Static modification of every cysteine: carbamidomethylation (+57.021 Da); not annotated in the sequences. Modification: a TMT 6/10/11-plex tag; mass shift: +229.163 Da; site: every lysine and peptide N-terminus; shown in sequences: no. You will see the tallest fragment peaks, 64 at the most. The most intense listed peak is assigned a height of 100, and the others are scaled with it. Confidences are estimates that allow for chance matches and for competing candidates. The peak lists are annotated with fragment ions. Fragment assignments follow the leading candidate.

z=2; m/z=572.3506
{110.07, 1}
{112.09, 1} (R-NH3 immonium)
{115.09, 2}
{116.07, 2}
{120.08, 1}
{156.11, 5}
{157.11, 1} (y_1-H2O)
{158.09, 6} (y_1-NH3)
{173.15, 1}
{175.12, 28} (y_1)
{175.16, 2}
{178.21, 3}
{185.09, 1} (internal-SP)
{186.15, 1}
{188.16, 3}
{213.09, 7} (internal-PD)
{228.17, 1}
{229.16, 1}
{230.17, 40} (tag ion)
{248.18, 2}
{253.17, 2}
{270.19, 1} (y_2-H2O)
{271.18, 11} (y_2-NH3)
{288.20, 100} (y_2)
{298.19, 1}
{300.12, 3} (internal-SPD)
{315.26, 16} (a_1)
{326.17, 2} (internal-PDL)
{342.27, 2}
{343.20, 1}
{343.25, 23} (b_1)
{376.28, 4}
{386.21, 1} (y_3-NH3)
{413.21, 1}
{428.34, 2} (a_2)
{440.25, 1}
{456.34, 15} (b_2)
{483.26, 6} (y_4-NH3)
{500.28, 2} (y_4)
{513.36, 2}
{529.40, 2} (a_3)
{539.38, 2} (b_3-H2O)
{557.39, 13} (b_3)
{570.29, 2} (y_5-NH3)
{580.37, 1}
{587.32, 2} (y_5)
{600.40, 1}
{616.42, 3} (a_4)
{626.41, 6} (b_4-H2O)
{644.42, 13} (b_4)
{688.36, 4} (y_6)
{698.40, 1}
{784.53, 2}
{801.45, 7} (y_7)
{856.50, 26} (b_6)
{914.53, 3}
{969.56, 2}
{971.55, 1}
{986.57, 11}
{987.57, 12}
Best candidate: ILTSPDLR
ID confidence: very strong, 99%
Elemental formula: C48[13C]4H91N12[15N]O15
Calculated monoisotopic mass: 1142.6862 Da
Precursor error: +0.4 ppm
Explained intensity: 82%
Backbone bonds with an ion: 6 of 7
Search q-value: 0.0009
Species: Mus musculus
Measured neutral mass: 1142.687 Da
Residues the ladder does not order: P5-D6

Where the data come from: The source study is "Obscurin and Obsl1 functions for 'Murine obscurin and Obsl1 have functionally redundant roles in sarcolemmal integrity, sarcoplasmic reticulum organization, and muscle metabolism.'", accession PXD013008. Origin (species): Mus musculus. Sample details: run type: fraction series; material: soleus muscle. The proteins were cleaved with trypsin. Spectra were recorded on LTQ Orbitrap Elite using HCD fragmentation.